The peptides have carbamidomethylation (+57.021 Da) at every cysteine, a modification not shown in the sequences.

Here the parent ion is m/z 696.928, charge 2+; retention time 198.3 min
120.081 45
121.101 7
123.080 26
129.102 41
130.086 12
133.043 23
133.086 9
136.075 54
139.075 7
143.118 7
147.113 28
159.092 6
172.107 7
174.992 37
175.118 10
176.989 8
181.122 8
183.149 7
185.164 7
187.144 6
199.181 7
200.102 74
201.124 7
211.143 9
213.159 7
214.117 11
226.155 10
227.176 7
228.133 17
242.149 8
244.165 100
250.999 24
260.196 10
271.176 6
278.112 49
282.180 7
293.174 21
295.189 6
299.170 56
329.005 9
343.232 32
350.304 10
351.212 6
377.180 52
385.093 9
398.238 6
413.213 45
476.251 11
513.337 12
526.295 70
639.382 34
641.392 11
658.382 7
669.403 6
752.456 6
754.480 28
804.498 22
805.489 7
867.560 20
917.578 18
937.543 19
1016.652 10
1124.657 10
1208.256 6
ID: [Carbamyl]-GVVNLLLQGLVPK
Probability correct: 99%
Modified residues: carbamylation on the N-terminus | Elemental formula: C64H113N17O17 | Matched intensity: 54% | Species: Homo sapiens | Neutral mass: 1391.841 Da
Identified fragments: y2 at 244.165, b2 at 200.102, b5 at 526.295, b3 at 299.170, b4 at 413.213, y1-H2O at 129.102, b6 at 639.382, y3 at 343.232, y7 at 754.480, y1 at 147.113, y8 at 867.560, b9 at 937.543, internal-NL at 228.133, y5 at 513.337, y1-NH3 at 130.086, internal-VN at 214.117, y6 at 641.392, y2-H2O at 226.155, internal-LQ at 242.149, a2 at 172.107, internal-LL at 227.176, internal-LV-CO at 185.164, internal-LV at 213.159, internal-LL-CO at 199.181, a3 at 271.176, b7 at 752.456, internal-QGLV at 398.238

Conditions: Taxon: Homo sapiens. Method-development study that tests isoelectric focusing of peptides on immobilized pH gradient (IPG) strips as a first fractionation dimension for deep shotgun proteomics of HEK293 cells. Different strip types, strip cutting schemes (e.g. 6 versus 24 pieces), peptide loads (25 µg, 250 µg, 1 mg) and elution steps were compared, with unfractionated digests as reference. Sample conditions: run type: fraction series; strain: HEK293; material: cells; dose: 1 mg peptide; fraction: 04. The digest was prepared with trypsin. MS/MS fragmentation: HCD.